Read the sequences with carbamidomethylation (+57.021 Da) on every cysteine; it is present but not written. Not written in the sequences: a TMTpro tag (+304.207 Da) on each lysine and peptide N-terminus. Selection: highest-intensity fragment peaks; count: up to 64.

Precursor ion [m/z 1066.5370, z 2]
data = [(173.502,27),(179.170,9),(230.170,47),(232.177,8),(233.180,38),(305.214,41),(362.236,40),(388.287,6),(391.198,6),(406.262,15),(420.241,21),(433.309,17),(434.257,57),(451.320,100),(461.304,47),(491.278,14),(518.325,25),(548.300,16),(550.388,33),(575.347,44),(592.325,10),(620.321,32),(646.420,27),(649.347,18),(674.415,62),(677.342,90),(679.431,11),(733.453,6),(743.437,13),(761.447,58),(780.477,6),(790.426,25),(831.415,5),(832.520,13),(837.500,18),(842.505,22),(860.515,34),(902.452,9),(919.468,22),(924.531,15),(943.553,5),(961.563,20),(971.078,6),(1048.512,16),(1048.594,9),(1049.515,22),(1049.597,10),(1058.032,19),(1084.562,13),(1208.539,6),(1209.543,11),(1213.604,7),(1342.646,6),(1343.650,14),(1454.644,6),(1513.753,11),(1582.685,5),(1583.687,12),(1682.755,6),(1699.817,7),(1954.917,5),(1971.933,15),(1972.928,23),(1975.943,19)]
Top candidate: EGEGIEECSGTEVK [0.99]
PTMs: only the fixed ones; Theoretical neutral mass: 2131.0600 Da; Share of listed intensity explained: 43%; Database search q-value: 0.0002; Source protein: Protein 4.1 (Epb41, A6ISR5); Residues the ladder does not order: none
Ion assignments:
mz,ion
451.320,y1
550.388,y2
679.431,y3
780.477,y4
837.500,y5
924.531,y6
1084.562,y7
1213.604,y8
1342.646,y9
434.257,b1
491.278,b2
620.321,b3
677.342,b4
790.426,b5
919.468,b6
1048.512,b7
1208.539,b8
1582.685,b12
433.309,y1-H2O
406.262,a1
592.325,a3
649.347,a4
1058.032,parent-NH3^2+
305.214,intact tag

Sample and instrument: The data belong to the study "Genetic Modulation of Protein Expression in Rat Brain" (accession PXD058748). Sample organism: Rattus norvegicus. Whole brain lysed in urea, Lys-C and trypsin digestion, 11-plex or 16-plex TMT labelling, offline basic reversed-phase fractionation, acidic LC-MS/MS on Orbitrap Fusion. Sample details: material: whole brain. Digested with trypsin. The mass spectrometer used was Orbitrap Fusion, with HCD as the fragmentation method.